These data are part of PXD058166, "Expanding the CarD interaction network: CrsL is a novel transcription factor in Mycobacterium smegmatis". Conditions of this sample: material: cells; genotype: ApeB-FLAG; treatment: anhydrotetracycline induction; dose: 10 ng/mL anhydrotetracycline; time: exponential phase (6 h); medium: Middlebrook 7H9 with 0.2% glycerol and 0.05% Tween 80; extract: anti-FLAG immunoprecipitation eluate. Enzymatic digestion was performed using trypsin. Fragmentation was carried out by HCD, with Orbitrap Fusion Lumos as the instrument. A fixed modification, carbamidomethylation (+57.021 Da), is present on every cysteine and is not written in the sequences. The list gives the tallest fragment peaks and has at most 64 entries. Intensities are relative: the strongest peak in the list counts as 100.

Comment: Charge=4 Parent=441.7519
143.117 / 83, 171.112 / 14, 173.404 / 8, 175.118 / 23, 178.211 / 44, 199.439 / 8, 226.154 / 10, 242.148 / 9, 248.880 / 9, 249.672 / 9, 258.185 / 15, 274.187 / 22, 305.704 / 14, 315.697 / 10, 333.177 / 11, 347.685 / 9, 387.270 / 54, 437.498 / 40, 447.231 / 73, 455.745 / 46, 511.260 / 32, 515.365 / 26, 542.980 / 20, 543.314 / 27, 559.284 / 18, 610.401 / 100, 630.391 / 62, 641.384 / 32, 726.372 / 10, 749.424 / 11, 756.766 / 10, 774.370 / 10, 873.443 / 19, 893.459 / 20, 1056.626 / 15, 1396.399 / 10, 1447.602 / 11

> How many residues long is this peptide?
It contains 15 residues.

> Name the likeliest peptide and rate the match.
{"HTRVNGLDQLDKLVR": "confident"}

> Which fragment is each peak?
y1 175.118 | y2 274.187 | y3 387.270 | y4 515.365 | y4++ 258.185 | y5 630.391 | y5++ 315.697 | y14+++ 542.980 | b6++ 333.177 | b8 893.459 | b8++ 447.231 | b9++ 511.260 | y4-NH3++ 249.672 | b10-NH3++ 559.284 | p-NH3++++ 437.498 | internal GL-CO 143.117 | internal GL 171.112 | internal QL 242.148 | y14+++ isotope 543.314

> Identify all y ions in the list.
y1, y2, y3, y4, y5 and y14.